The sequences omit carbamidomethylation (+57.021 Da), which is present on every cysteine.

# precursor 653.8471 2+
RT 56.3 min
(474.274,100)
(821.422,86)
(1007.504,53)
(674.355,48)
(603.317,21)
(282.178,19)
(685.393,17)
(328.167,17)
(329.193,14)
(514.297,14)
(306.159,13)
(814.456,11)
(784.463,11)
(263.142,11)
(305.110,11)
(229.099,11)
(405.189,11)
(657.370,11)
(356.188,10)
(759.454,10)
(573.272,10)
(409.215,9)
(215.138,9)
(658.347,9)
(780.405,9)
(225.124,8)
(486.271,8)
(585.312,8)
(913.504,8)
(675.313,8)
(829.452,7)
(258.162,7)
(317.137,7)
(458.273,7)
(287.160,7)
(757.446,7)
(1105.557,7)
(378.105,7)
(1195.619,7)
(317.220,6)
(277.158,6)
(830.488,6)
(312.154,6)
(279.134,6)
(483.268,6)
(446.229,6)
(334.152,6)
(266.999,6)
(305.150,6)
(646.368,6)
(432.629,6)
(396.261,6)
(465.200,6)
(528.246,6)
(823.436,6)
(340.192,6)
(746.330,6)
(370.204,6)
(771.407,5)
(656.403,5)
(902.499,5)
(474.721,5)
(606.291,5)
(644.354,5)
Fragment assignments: 474.274 [y4], 603.317 [y5], 674.355 [y6], 821.422 [y7], 1007.504 [y8], 486.271 [b4], 585.312 [y5-H2O], 282.178 [b3-H2O], 458.273 [a4], 229.099 [internal PM], 328.167 [internal PMV]
Proposed sequence: LSVWFAEPMVK, probability 0.99
Modified residues: none; Calculated monoisotopic mass: 1305.6791 Da; Precursor mass error: +0.4 ppm; Cleavages seen: 5 of 10; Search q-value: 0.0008; Residues whose order the peaks leave open: L1-V3, P8-K11

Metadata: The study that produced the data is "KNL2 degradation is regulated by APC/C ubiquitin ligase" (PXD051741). The sample originates from Arabidopsis thaliana. Conditions of this sample: extract: IgG bead affinity purification, in-gel tryptic digest. Proteins were cut into peptides with trypsin. MS/MS acquired on maXis.